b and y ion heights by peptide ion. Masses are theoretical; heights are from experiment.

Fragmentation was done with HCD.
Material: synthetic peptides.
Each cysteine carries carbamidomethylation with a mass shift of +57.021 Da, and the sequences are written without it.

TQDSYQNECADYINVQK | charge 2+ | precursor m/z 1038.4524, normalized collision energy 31
{147.113, 19.0} y1
{230.114, 65.0} b2
{275.171, 50.0} y2
{345.140, 45.0} b3
{374.240, 30.0} y3
{432.173, 23.0} b4
{488.283, 100.0} y4
{595.236, 7.0} b5
{601.367, 39.0} y5
{723.294, 21.0} b6
{764.430, 29.0} y6
{879.457, 32.0} y7
{950.494, 22.0} y8
{966.380, 8.0} b8
{1110.525, 28.0} y9
{1239.567, 12.0} y10
{1353.610, 33.0} y11

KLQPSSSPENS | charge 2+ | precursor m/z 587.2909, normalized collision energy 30
{220.093, 44.0} y2
{242.186, 9.0} b2
{370.245, 88.0} b3
{446.188, 45.0} y4
{554.330, 9.0} b5
{641.362, 11.0} b6
{728.394, 85.0} b7
{804.337, 43.0} y8
{954.489, 100.0} b9

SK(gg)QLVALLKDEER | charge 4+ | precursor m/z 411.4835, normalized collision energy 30
{175.119, 15.0} y1
{304.162, 12.0} y2
{330.177, 21.0} b2
{338.667, 16.0} y5++
{395.209, 43.0} y6++
{433.204, 10.0} y3
{451.751, 19.0} y7++
{458.236, 24.0} b3
{487.269, 62.0} y8++
{536.803, 21.0} y9++
{548.231, 38.0} y4
{571.320, 22.0} b4
{593.346, 7.0} y10++
{670.388, 6.0} b5
{676.326, 46.0} y5
{789.410, 100.0} y6
{902.494, 7.0} y7
{973.531, 6.0} y8

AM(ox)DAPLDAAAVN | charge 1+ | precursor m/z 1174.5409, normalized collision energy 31
{219.080, 32.0} b2
{334.107, 100.0} b3
{405.144, 84.0} b4
{615.281, 24.0} b6
{730.308, 34.0} b7
{801.345, 36.0} b8
{872.382, 68.0} b9
{943.419, 37.0} b10

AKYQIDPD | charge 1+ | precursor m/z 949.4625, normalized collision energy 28
{200.139, 6.0} b2
{231.098, 9.0} y2
{346.124, 5.0} y3
{363.203, 5.0} b3
{491.261, 15.0} b4
{604.345, 27.0} b5
{719.372, 100.0} b6
{750.330, 5.0} y6
{816.425, 2.0} b7
{878.425, 2.0} y7

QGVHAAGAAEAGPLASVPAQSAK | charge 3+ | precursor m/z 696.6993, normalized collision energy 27
{147.113, 7.3} y1
{305.182, 3.6} y3
{433.241, 3.6} y4
{446.717, 18.2} b10++
{482.236, 16.4} b11++
{510.746, 20.0} b12++
{534.806, 49.1} y11++
{559.273, 36.4} b13++
{563.317, 3.6} y12++
{601.330, 100.0} y6
{615.815, 23.6} b14++
{651.333, 12.7} b15++
{692.347, 10.9} b8
{700.399, 23.6} y7
{763.385, 12.7} b9
{787.431, 87.3} y8
{858.468, 58.2} y9
{892.427, 14.6} b10
{963.464, 21.8} b11
{971.552, 12.7} y10
{1020.486, 52.7} b12
{1068.605, 23.6} y11
{1125.626, 12.7} y12

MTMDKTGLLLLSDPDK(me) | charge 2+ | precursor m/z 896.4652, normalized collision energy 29
{161.128, 7.0} y1
{233.095, 13.0} b2
{373.208, 100.0} y3
{479.163, 20.0} b4
{488.235, 7.0} y4
{575.267, 13.0} y5
{607.258, 11.0} b5
{657.387, 19.0} y12++
{688.351, 18.0} y6
{708.305, 16.0} b6
{714.901, 9.0} y13++
{780.421, 18.0} y14++
{801.435, 21.0} y7
{830.945, 14.0} y15++
{878.411, 15.0} b8
{914.519, 27.0} y8
{991.495, 15.0} b9
{1027.603, 10.0} y9
{1084.625, 50.0} y10
{1104.579, 8.0} b10
{1185.672, 63.0} y11
{1217.663, 11.0} b11
{1304.695, 3.0} b12
{1313.767, 9.0} y12
{1419.722, 44.0} b13
{1428.794, 9.0} y13
{1631.802, 4.0} b15